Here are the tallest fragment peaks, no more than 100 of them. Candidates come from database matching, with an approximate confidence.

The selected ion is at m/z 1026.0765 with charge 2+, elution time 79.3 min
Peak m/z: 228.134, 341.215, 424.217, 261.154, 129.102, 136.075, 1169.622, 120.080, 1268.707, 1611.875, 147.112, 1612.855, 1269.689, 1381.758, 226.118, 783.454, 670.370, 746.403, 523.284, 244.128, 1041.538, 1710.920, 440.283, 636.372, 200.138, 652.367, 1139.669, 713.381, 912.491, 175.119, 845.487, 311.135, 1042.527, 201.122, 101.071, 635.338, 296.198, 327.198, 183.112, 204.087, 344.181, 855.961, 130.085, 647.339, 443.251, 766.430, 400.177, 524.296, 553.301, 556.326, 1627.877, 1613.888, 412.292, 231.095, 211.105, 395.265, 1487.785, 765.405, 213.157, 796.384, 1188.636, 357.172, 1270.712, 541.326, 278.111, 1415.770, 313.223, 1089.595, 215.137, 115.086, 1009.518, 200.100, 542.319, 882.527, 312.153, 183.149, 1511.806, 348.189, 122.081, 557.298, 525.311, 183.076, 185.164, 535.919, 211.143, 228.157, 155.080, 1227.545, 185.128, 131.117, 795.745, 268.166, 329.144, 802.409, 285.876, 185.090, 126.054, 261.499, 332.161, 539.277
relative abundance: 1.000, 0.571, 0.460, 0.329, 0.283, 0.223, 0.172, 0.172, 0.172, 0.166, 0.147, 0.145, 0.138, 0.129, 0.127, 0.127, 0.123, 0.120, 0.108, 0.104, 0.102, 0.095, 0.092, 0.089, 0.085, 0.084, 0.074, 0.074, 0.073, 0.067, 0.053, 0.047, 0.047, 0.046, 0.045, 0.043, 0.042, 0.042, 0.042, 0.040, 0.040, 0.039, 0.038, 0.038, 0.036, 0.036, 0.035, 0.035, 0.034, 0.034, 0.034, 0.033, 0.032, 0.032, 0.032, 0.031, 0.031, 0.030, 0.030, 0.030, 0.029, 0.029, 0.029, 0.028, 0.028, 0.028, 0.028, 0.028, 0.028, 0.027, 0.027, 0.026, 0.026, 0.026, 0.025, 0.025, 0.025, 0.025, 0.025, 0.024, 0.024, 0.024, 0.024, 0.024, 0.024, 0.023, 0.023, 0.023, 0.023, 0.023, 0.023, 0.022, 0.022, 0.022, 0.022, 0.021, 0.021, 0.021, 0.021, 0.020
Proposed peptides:
1. INIVTEIVKEFELVYNK	confident
Modifications: none; Molecular formula: C96H155N21O28; Monoisotopic mass: 2050.1350 Da; Intensity explained: 75%; Bond coverage: 15 of 16; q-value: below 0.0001; Protein match: ATP synthase subunit delta, chloroplastic (ATPD, Q9SSS9); Protein positions: 132-148; Precursor neutral mass: 2050.138 Da
Assignments: b2 228.134, b3 341.215, y3 424.217, y2 261.154, y1-H2O 129.102, immonium Y 136.075, y9 1169.622, immonium F 120.080, y10 1268.707, y13 1611.875, y1 147.112, b11-NH3 1269.689, y11 1381.758, b7 783.454, b6 670.370, y4 523.284, y2-NH3 244.128, y8 1041.538, y14 1710.920, b4 440.283, y5 636.372, a2 200.138, b6-H2O 652.367, b10 1139.669, y7 912.491, int. VT 201.122, int. NIV 327.198, int. VT-H2O 183.112, int. TEI 344.181, y14 2+ 855.961, y1-NH3 130.085, int. IVTE 443.251, b7-NH3 766.430, b5-NH3 524.296, a4 412.292, int. TE 231.095, b2-NH3 211.105, y6 765.405, int. IV 213.157, b5 541.326, int. YN 278.111, b12 1415.770, a3 313.223, b8 882.527, b13-NH3 1511.806, int. IV-CO 185.164

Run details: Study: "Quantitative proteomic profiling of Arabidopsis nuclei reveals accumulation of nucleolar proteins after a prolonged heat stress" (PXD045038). The sample derives from Arabidopsis thaliana. Sample details: strain: Col-0; material: seedling nuclei; time: 15-day-old seedlings; medium: MS medium with 1% sucrose; extract: nuclear protein extract. Peptides were produced with trypsin as the protease. Measurements were performed with Q Exactive Plus as the instrument.